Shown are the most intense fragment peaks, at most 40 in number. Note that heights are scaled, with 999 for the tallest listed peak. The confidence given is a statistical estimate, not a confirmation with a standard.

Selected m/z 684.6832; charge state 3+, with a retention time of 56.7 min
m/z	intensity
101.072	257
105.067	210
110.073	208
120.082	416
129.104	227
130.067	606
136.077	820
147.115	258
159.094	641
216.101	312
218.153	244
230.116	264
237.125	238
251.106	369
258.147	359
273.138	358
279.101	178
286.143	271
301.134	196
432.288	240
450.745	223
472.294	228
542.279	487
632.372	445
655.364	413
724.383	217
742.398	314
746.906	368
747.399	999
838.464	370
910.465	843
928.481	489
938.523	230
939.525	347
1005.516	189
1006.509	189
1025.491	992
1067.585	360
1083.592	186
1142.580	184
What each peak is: 147.115 -> y1; 218.153 -> y2; 432.288 -> y4; 632.372 -> y6; 747.399 -> y7; 910.465 -> y8; 1025.491 -> y9; 542.279 -> b5; 655.364 -> b6; 742.398 -> b7; 928.481 -> b8; 1142.580 -> b10; 129.104 -> y1-H2O; 724.383 -> b7-H2O; 251.106 -> int(DY-CO); 279.101 -> int(DY); 110.073 -> immonium H; 120.082 -> immonium F; 136.077 -> immonium Y; 159.094 -> immonium W
Proposed peptide: TGFHVISWVDYDAETLAK
Confidence: 99%
Other candidates: none found
Error: +13.5 ppm
Matched intensity: 61%
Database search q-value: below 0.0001
Precursor neutral mass: 2051.028 Da

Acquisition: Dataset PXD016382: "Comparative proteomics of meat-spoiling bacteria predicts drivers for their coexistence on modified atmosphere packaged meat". Experimental condition: material: bacterial cells; medium: meat simulation medium; time: exponential growth phase. Digestion: trypsin. Run on Q Exactive HF-X, fragmented with HCD.